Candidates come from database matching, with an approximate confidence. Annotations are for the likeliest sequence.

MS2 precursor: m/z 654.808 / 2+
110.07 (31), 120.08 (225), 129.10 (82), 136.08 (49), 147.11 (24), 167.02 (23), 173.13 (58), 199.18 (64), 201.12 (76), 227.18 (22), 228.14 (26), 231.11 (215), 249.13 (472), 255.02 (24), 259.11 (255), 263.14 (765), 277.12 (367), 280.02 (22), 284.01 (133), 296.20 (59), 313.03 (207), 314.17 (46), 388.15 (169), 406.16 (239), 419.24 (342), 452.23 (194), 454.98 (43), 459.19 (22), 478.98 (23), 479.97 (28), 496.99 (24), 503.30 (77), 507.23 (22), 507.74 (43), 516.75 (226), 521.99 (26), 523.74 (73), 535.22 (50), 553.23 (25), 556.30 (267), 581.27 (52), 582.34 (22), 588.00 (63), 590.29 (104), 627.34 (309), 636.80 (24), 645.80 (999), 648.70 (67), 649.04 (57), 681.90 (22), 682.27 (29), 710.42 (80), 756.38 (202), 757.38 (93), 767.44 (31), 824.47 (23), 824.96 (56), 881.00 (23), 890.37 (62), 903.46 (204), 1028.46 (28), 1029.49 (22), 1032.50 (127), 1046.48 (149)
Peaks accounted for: y2 (263.14) | y3 (419.24) | y4 (556.30) | y5 (627.34) | y5(2+) (314.17) | y6 (756.38) | y7 (903.46) | y7(2+) (452.23) | y8 (1032.50) | y8(2+) (516.75) | y9(2+) (590.29) | b2 (277.12) | b3 (406.16) | b4 (553.23) | b5 (682.27) | b7 (890.37) | b8 (1046.48) | b8(2+) (523.74) | y8-H2O(2+) (507.74) | b2-H2O (259.11) | b3-H2O (388.15) | b4-H2O (535.22) | b8-H2O (1028.46) | a2 (249.13) | parent-H2O(2+) (645.80) | imm H (110.07) | imm F (120.08)
What it could be:
  EFEFEAHRPF: 0.99
Modifications: none
Theoretical neutral mass: 1307.5935 Da
Intensity explained: 75%
Backbone bonds with an ion: 8 of 9
Source protein: Sodium channel regulatory subunit beta-3 (SCN3B, Q9NY72)
Location: 125-134
Protein's organism: Homo sapiens
Observed mass: 1307.601 Da
Stretches of unproven order: P9-F10

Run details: Source organism: Homo sapiens. For these spectra the fragmentation method was HCD.